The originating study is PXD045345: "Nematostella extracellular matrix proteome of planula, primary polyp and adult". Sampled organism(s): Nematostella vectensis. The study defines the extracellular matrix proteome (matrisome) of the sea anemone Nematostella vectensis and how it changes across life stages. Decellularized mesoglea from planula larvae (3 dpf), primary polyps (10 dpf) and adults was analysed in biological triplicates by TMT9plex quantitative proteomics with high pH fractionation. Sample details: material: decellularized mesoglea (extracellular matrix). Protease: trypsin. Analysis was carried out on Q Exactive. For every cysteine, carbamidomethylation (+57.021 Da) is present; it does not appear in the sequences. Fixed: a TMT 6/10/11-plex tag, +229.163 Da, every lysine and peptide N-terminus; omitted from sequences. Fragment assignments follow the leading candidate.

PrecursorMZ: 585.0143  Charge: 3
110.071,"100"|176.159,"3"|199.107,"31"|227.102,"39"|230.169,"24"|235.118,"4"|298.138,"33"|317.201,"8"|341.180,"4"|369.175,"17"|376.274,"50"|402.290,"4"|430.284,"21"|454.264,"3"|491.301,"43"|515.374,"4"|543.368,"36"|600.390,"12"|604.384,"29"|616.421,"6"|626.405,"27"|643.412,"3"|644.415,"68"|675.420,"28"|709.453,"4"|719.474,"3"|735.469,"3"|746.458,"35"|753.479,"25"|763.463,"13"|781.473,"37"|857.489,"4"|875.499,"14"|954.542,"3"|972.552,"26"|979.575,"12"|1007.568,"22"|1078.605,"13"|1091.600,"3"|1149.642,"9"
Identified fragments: imm(H) at 110.071; internal PE-CO at 199.107; internal PE at 227.102; tag ion at 230.169; internal HP at 235.118; internal PEA at 298.138; b1 at 317.201; internal PEAA at 369.175; y1 at 376.274; a2 at 402.290; b2 at 430.284; y2 at 491.301; a3 at 515.374; b3 at 543.368; y3 at 604.384; a4 at 616.421; b4-H2O at 626.405; b4 at 644.415; y4 at 675.420; y5 at 746.458; a5 at 753.479; b5-H2O at 763.463; b5 at 781.473; y6-H2O at 857.489; y6 at 875.499; y7-H2O at 954.542; y7 at 972.552; a7 at 979.575; b7 at 1007.568; b8 at 1078.605; y8-H2O at 1091.600; b9 at 1149.642
Peptide candidates:
- SLLTHPEAAIDK	99%
Mods: only the fixed ones; Molecular formula: C73[13C]8H135N17[15N]2O23; Calculated monoisotopic mass: 1752.0187 Da; Mass error: +1.3 ppm; Intensity explained: 96%; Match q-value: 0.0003; Protein match: NADH dehydrogenase [ubiquinone] 1 alpha subcomplex subunit 4 (NEMVEDRAFT_v1g197216, A7RHJ0); Stretches of unproven order: none